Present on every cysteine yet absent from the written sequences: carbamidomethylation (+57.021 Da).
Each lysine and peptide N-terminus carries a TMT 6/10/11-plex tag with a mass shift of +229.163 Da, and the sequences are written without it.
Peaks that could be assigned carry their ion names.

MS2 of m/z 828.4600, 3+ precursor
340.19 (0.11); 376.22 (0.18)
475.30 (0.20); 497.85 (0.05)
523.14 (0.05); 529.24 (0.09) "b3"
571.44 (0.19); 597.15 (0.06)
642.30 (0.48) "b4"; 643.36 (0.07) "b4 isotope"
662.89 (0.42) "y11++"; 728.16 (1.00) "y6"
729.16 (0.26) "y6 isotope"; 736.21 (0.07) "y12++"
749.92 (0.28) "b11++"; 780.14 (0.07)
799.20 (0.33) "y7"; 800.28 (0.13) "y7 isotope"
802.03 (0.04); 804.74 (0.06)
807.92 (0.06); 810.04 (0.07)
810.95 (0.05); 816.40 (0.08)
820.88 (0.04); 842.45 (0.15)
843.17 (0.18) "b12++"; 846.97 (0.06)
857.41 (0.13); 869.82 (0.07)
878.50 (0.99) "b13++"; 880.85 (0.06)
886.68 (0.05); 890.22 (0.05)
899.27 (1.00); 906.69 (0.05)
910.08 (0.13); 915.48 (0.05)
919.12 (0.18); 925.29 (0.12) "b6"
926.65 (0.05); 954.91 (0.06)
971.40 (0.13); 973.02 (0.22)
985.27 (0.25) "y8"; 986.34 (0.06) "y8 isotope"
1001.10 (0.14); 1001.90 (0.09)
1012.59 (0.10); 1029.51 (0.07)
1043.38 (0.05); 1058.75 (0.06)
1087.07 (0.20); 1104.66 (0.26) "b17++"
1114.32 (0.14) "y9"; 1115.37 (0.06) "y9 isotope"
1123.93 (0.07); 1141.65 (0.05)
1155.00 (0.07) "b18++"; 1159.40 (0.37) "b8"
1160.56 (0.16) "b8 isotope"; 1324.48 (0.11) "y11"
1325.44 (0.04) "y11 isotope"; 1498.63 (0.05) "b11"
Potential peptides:
1. SLVLPWSFPLEWAPQNLTR - 0.99
PTMs: only the fixed ones
Bonds covered: 11 of 18
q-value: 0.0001
Protein: Torsin-1A-interacting protein 2, isoform IFRG15 (Tor1aip2, Q9ER81)
Protein positions: 61-79
Protein's organism: Mus musculus
Order not shown by the fragments: S1-V3, P5-W6, P9-L10, P14-L17

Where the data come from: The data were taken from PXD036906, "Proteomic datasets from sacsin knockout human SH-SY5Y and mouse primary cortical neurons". The sample originates from Mus musculus. Digestion protease: trypsin. Fragmentation | CID. Fragment masses are of low resolution, good to about 0.5 m/z.